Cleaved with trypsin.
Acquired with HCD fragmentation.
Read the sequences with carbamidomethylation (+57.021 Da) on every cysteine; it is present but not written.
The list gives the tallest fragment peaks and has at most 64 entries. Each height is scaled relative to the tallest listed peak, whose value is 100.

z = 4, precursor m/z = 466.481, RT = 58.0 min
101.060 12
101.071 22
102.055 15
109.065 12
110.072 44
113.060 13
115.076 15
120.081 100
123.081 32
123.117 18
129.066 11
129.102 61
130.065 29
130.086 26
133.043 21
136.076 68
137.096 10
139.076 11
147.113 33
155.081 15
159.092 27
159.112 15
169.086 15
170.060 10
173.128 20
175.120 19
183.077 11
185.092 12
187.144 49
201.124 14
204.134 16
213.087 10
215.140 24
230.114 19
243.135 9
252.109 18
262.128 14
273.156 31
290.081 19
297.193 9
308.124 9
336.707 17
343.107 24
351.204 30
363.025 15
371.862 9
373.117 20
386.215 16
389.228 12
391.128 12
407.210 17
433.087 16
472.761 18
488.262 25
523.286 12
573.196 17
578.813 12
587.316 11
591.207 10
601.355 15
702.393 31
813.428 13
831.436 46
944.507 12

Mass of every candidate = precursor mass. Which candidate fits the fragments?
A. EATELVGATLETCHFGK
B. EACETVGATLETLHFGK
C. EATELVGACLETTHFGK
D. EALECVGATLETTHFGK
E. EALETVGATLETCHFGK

Answer: B

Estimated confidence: 0.99
Ion assignments:
- 101.071: internal-GA-CO
- 102.055: a1+
- 110.072: H immonium
- 120.081: F immonium
- 129.066: internal-GA
- 129.102: y1-H2O+
- 130.086: y1-NH3+
- 133.043: C(cam) immonium
- 147.113: y1+
- 173.128: internal-TV-CO
- 183.077: b2-H2O+
- 187.144: internal-TL-CO
- 201.124: internal-TV
- 204.134: y2+
- 215.140: internal-TL
- 230.114: internal-GAT
- 243.135: internal-LE
- 290.081: internal-CE
- 343.107: b3-H2O+
- 351.204: y3+
- 373.117: internal-CET-H2O
- 391.128: internal-CET
- 407.210: y7-H2O++
- 472.761: y8++
- 488.262: y4+
- 523.286: y9++
- 573.196: b5-H2O+
- 587.316: y11++
- 591.207: b5+
- 702.393: y6+
- 813.428: y7-H2O+
- 831.436: y7+
- 944.507: y8+